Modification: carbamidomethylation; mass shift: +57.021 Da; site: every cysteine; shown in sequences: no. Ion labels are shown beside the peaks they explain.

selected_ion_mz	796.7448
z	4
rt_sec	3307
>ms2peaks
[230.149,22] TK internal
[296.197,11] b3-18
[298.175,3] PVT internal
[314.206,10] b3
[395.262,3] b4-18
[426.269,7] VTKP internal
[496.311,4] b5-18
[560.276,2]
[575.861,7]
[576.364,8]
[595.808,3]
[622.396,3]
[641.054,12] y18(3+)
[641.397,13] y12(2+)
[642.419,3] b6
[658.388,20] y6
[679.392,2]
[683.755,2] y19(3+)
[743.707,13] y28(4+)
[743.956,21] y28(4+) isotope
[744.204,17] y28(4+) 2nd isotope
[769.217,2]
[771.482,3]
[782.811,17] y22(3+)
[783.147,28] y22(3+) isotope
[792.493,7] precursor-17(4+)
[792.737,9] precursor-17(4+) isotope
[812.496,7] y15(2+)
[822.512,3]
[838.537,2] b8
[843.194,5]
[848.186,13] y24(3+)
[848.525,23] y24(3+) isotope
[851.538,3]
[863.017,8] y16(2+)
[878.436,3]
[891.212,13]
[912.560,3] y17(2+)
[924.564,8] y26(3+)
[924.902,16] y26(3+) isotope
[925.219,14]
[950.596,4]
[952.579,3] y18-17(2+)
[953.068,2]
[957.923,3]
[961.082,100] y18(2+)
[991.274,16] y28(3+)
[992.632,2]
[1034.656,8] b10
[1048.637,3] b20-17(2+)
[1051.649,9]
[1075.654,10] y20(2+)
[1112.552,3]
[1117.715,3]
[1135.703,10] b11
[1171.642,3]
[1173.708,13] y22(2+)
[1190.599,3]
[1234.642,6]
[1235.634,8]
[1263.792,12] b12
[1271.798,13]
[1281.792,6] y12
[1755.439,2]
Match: LVTVTKPVPVTKPVTVSRPIVVSKPVTVSR
Reliability: strong, 90%
Could also be: none
Modifications: none | Chemical formula: C146H259N39O39 | Calculated monoisotopic mass: 3182.9482 Da | Precursor mass error: +0.6 ppm | Share of listed intensity explained: 78% | Bond coverage: 13 of 29 | Protein's organism: Homo sapiens | Measured neutral mass: 3182.950 Da

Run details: The sample derives from Homo sapiens. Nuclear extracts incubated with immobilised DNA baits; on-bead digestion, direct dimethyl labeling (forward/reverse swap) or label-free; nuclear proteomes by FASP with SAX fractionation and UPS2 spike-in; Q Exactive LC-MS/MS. Experimental condition: method: label-free. Digestion: trypsin. Fragmentation mode: HCD.